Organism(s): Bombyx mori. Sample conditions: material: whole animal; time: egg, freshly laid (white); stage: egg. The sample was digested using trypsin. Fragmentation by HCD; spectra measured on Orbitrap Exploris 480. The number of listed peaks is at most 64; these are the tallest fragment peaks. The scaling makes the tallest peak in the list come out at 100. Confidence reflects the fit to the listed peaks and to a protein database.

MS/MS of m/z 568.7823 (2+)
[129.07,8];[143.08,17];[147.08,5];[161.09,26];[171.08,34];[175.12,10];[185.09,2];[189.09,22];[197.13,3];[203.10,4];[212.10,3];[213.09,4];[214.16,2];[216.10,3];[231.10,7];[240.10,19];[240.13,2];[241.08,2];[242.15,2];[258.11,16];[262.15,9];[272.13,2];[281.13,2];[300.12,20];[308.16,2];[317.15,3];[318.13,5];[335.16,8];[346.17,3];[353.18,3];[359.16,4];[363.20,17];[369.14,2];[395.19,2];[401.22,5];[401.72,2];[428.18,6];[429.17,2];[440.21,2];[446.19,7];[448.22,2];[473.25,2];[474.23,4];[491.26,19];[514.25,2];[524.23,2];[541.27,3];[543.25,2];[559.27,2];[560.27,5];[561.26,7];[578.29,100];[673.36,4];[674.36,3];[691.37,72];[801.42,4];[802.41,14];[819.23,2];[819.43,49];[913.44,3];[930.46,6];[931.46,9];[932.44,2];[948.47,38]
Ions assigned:
mz,ion
175.12,y1
262.15,y2
363.20,y3
491.26,y4
578.29,y5
691.37,y6
819.43,y7
948.47,y8
189.09,b2
318.13,b3
446.19,b4
559.27,b5
346.17,y3-NH3
473.25,y4-H2O
474.23,y4-NH3
561.26,y5-NH3
281.13,y5-NH3²⁺
673.36,y6-H2O
801.42,y7-H2O
802.41,y7-NH3
401.22,y7-H2O²⁺
930.46,y8-H2O
931.46,y8-NH3
171.08,b2-H2O
300.12,b3-H2O
428.18,b4-H2O
541.27,b5-H2O
161.09,a2
203.10,int(TE-CO)
213.09,int(TE-H2O)
214.16,int(QL-CO)
216.10,int(SQ)
231.10,int(TE)
240.10,int(EQ-H2O)
242.15,int(QL)
258.11,int(EQ)
317.15,int(SQT)
359.16,int(TEQ)
What it could be:
1. STEQLSQTSR (prob. 99%)
Mods: none | Chemical formula: C44H77N15O20 | Precursor mass error: +2.7 ppm | Bonds covered: 8 of 9 | Measured neutral mass: 1135.550 Da | Peptide ends: one end was not made by the enzyme